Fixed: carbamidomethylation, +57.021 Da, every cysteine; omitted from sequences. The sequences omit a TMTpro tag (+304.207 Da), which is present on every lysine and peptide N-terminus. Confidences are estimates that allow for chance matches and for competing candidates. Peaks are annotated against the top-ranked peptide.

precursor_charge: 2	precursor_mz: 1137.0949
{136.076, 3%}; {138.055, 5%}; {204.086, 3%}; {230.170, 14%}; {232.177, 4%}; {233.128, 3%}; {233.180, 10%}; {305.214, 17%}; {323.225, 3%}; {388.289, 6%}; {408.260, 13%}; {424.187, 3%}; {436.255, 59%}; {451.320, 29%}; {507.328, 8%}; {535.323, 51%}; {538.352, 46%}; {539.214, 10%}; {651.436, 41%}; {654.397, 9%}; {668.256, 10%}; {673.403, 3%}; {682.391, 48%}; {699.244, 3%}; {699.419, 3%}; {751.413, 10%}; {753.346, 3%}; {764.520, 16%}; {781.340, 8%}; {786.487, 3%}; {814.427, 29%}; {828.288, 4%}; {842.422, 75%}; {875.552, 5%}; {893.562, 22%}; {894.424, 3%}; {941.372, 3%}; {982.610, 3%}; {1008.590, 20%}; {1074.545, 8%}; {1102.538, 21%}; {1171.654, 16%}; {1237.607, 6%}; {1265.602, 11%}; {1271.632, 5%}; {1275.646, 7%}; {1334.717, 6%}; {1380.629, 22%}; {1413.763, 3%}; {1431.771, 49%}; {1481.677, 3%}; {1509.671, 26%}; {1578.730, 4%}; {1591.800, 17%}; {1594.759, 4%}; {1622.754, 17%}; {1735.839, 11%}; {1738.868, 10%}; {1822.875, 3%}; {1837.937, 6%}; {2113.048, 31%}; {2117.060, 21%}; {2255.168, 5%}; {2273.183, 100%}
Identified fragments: 451.32 y1, 538.35 y2, 651.44 y3, 764.52 y4, 893.56 y5, 1008.59 y6, 1171.65 y7, 1334.72 y8, 1431.77 y9, 1591.80 y10, 1738.87 y11, 1837.94 y12, 436.26 b1, 535.32 b2, 682.39 b3, 842.42 b4, 1102.54 b6, 1265.60 b7, 1380.63 b8, 1509.67 b9, 1622.75 b10, 1735.84 b11, 1822.88 b12, 875.55 y5-H2O, 1413.76 y9-H2O, 408.26 a1, 507.33 a2, 654.40 a3, 814.43 a4, 1074.55 a6, 1237.61 a7, 1481.68 a9, 1594.76 a10, 2273.18 precursor, 424.19 internal-PYY, 539.21 internal-PYYD, 668.26 internal-PYYDE, 781.34 internal-PYYDEI, 136.08 Imm-Y, 305.21 tag ion
Peptide candidates:
  MVFCPYYDEILSK - 99%
Molecular formula: C93[13C]14H163N17[15N]4O28S2
Theoretical neutral mass: 2272.1769 Da
Mass error: -0.7 ppm
Explained intensity: 84%
Bond coverage: 12 of 12
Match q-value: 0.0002
Precursor neutral mass: 2272.175 Da
Order not shown by the fragments: none

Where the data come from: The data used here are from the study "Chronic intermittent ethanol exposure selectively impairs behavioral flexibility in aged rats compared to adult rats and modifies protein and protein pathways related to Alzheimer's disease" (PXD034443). The sample analysed here came from Rattus norvegicus. The sample: material: hippocampus; time: aged (70 weeks old at start); tmt mix: ethanol gavage and water gavage rats; fraction: 11. Peptides were produced with trypsin as the protease. Instrument for these spectra: Q Exactive HF.